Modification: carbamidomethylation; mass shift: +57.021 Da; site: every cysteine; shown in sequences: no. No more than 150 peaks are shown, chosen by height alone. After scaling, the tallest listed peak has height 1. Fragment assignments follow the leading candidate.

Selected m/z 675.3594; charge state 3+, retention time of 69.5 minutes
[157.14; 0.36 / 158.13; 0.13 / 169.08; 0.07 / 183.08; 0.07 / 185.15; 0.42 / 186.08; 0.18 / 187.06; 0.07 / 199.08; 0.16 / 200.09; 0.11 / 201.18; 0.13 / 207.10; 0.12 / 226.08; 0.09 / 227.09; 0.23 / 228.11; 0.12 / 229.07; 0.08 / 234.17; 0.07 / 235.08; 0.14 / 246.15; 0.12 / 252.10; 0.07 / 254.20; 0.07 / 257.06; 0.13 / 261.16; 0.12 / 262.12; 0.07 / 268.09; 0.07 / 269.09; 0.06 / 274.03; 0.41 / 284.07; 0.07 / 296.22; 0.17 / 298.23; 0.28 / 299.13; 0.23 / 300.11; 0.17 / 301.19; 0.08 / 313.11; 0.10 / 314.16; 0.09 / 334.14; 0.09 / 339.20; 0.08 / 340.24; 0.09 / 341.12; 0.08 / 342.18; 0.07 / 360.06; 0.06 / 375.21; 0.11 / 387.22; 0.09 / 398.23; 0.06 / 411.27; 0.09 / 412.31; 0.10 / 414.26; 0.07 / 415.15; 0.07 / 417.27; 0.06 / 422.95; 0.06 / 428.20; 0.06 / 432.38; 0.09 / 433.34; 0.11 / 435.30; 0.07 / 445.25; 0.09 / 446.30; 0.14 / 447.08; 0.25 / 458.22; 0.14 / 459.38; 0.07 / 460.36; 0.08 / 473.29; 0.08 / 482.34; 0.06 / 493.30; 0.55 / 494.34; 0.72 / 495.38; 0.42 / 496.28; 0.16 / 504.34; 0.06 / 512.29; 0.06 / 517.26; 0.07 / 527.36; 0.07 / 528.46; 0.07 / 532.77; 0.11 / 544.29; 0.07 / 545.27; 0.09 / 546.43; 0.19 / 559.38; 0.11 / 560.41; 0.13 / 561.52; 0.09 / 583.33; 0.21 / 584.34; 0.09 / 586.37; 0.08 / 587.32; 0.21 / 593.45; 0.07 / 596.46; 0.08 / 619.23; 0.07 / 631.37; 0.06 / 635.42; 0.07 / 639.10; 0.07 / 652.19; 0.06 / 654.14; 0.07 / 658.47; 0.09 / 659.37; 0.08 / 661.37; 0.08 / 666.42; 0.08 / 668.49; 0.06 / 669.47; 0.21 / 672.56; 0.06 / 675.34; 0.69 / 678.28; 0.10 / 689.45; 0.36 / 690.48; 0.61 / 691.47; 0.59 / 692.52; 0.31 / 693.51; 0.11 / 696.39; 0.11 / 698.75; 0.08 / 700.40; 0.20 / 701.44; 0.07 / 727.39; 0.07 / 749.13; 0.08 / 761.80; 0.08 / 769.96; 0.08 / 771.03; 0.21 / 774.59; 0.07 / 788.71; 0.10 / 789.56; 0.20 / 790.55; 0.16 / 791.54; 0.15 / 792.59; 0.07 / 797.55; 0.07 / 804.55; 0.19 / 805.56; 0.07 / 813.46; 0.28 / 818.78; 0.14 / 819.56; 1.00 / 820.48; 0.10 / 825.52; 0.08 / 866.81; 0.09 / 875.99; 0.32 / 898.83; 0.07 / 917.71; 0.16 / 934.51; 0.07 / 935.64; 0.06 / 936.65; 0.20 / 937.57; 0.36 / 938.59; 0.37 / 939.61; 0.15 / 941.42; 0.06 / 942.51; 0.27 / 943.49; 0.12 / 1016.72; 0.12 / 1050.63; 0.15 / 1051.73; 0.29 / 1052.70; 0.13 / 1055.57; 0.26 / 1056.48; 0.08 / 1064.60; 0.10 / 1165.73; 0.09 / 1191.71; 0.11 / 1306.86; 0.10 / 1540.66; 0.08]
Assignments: 185.15 is y1 | 298.23 is y2 | 458.22 is y3 | 587.32 is y4 | 700.40 is y5 | 813.46 is y6 | 942.51 is y7 | 1055.57 is y8 | 528.46 is y8^2 | 1191.71 is y9 | 596.46 is y9^2 | 727.39 is y11^2 | 771.03 is y12^2 | 819.56 is y13^2 | 875.99 is y14^2 | 274.03 is b2 | 387.22 is b3 | 1064.60 is b9-18 | 532.77 is b9-18^2 | 246.15 is a2 | 669.47 is p-18^3 | 701.44 is y5 iso1 | 943.49 is y7 iso1 | 1056.48 is y8 iso1
Best hit: LCLPSFDK(+8)LELLECIR(+10)
Certainty: near certain, 99%
Calculated mass: 2023.0601 Da; Error: -1.9 ppm; Share of listed intensity explained: 23%; Backbone bonds with an ion: 13 of 15; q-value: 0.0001; Precursor neutral mass: 2023.056 Da; Order taken from the database: L1-C2, F6-D7

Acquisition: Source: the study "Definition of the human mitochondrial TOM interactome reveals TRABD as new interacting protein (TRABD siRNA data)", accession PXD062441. The biological source of the sample is Homo sapiens. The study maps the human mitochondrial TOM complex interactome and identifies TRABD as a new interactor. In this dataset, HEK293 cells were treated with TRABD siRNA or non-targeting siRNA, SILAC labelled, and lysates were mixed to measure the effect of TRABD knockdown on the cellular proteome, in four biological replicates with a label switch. SILAC-labelled HEK293 Flp-In T-REx cells, siRNA knockdown for 72 h, equal lysate amounts mixed, urea lysis, reduction/alkylation, tryptic in-solution digestion; Vanquish Neo UHPLC coupled to Orbitrap Ascend Tribrid. Sample conditions: strain: HEK293 Flp-In T-REx; material: whole cell lysate; medium: SILAC DMEM high glucose with 10% dialyzed FBS; time: 72 h after siRNA transfection; silac mix: TRABD siRNA versus non-targeting siRNA. Proteins were proteolysed with trypsin. Tandem mass spectra were obtained on Orbitrap Ascend by means of HCD fragmentation. Fragments were measured at unit resolution, so match them within 0.5 m/z.